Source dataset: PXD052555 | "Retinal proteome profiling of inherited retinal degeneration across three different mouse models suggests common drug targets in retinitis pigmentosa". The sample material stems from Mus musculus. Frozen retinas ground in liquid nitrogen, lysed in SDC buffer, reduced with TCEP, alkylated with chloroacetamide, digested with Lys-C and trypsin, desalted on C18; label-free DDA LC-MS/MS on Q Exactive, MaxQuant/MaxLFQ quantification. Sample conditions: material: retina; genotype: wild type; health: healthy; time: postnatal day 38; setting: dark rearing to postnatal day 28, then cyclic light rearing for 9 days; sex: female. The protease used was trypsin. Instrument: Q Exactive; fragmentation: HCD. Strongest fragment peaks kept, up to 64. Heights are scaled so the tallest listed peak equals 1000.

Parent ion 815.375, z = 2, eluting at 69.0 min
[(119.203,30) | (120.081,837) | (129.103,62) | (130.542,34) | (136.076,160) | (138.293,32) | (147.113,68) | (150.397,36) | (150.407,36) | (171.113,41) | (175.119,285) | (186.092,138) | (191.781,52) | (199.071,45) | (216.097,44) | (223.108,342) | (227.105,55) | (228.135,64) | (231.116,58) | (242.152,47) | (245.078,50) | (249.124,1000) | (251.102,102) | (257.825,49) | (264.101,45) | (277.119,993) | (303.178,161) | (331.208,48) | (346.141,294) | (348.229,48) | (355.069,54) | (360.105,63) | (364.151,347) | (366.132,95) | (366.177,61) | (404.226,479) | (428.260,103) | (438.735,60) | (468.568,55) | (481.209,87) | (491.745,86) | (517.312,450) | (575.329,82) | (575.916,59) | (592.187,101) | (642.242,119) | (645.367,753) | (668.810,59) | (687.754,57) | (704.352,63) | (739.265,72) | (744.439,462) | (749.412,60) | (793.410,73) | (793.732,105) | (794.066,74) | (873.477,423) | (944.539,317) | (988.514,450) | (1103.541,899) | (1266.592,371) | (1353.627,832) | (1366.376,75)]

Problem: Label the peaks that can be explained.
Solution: 249.124 a2, 277.119 b2, 1103.541 y9, 120.081 immonium F, 1353.627 y11, 645.367 y5, 404.226 y3, 744.439 y6, 517.312 y4, 988.514 y8, 873.477 y7, 1266.592 y10, 364.151 b3, 223.108 internal SY-CO, 346.141 b3-H2O, 175.119 y1, 303.178 y2, 136.076 immonium Y, 642.242 b5, 251.102 internal SY, 366.132 internal SYD, 739.265 b6-H2O, 228.135 internal VQ, 360.105 internal DDE, 668.810 y11-NH3²⁺, 245.078 internal DE, 242.152 internal QL

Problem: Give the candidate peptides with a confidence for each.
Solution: FESYDDEVQLTQR 99%

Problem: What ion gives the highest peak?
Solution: m/z 249.124 is assigned as a2, that is, the first 2 residues (FE), charge 1+, minus CO.

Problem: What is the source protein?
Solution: Retinal-specific phospholipid-transporting ATPase ABCA4 (Abca4, O35600), residues 525 to 537.